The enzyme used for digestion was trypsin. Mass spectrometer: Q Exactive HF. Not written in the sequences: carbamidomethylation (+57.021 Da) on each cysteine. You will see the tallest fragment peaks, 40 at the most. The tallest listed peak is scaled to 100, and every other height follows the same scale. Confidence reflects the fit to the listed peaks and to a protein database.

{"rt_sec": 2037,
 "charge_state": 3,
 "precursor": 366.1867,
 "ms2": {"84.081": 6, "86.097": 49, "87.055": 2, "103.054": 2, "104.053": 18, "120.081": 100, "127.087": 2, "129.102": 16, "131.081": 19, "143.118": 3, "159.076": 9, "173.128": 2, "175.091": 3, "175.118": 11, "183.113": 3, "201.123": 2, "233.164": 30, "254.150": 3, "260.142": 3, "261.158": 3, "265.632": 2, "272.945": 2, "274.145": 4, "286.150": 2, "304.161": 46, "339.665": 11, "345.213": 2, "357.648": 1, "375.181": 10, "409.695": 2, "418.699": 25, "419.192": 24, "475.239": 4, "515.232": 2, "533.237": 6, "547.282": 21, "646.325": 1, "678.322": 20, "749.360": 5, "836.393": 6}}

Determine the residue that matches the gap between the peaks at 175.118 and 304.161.
Peak-to-peak difference 129.043; matches glutamate (E), residue mass 129.043.

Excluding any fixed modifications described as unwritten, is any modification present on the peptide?
No reportable modification.

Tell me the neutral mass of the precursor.
1095.538 Da, from (m/z − 1.00728) × 3.

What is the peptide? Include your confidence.
FISAMKDER (0.99)

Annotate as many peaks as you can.
175.118 (y1) | 304.161 (y2) | 547.282 (y4) | 274.145 (y4^2+) | 678.322 (y5) | 339.665 (y5^2+) | 749.360 (y6) | 375.181 (y6^2+) | 836.393 (y7) | 418.699 (y7^2+) | 475.239 (y8^2+) | 261.158 (b2) | 286.150 (y2-18) | 265.632 (y4-17^2+) | 409.695 (y7-18^2+) | 233.164 (a2) | 131.081 (internal SA-28) | 159.076 (internal SA) | 173.128 (internal IS-28) | 183.113 (internal IS-18) | 201.123 (internal IS) | 260.142 (internal MK) | 84.081 (K-17 immonium) | 86.097 (L/I immonium) | 104.053 (M immonium) | 120.081 (F immonium)

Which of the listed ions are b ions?
b2.

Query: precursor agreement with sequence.
The calculated m/z comes out at 366.1867, for an error of 0.0 ppm.

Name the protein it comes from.
6-phosphogluconate dehydrogenase, decarboxylating (BATR1942_10240, A0ABN3ZBJ5), residues 288 to 296.

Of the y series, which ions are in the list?
y1, y2, y4, y5, y6, y7 and y8.